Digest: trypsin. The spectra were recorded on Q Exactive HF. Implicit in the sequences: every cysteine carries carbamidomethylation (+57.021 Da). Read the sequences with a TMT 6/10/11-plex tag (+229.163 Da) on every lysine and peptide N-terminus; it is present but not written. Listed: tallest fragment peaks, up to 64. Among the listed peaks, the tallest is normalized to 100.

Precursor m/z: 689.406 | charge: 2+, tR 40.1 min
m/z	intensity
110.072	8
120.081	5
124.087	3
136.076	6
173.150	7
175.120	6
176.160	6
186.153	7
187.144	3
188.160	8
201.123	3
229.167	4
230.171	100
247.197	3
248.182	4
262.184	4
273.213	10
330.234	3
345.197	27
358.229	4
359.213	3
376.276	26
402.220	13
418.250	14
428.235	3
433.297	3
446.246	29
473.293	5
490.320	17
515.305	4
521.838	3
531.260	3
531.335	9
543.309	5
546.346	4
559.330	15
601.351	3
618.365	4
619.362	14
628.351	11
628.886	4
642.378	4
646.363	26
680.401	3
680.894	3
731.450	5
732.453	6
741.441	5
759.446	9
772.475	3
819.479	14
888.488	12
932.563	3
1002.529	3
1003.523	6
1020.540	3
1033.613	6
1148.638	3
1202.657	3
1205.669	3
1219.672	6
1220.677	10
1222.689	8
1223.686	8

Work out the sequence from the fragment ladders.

The neutral mass of the precursor (m/z 689.406, 2+) is 1376.797 Da.

y ladder as read from the C-terminus, with water plus a proton (19.018) as the base:
y1 376.276: +357.258 = K(+229.16)
y2 490.320: +114.044 = N
y3 619.362: +129.042 = E
y4 732.453: +113.091 = L/I
y5 819.479: +87.026 = S
y6 932.563: +113.084 = L/I
y7 1033.613: +101.050 = T
The gap from the last y ion to the whole peptide (MH+) is 344.19, which corresponds to D with the terminal +229.16

b ladder from the N-terminus, baseline proton = 1.007:
b1 345.197: +344.190 = D with the terminal +229.16
b2 446.246: +101.049 = T
b3 559.330: +113.084 = L/I
b4 646.363: +87.033 = S
b5 759.446: +113.083 = L/I
b6 888.488: +129.042 = E
b7 1002.529: +114.041 = N
What is left from the last b ion to MH+ less water: 357.27 = K(+229.16)

Matched to DTISIENK, 1376.792 Da calc. Telling L from I takes more than these masses.

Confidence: 0.99
Fragment matches: internal IS 201.123, cleaved tag 230.171, b1 345.197, y1 376.276, a2 418.250, b2-H2O 428.235, b2 446.246, y2-NH3 473.293, y2 490.320, a3 531.335, b3 559.330, y3-H2O 601.351, a4 618.365, y3 619.362, b4-H2O 628.351, b4 646.363, parent-H2O++ 680.401, parent-NH3++ 680.894, a5 731.450, y4 732.453, b5-H2O 741.441, b5 759.446, y5 819.479, b6 888.488, y6 932.563, b7 1002.529, y7 1033.613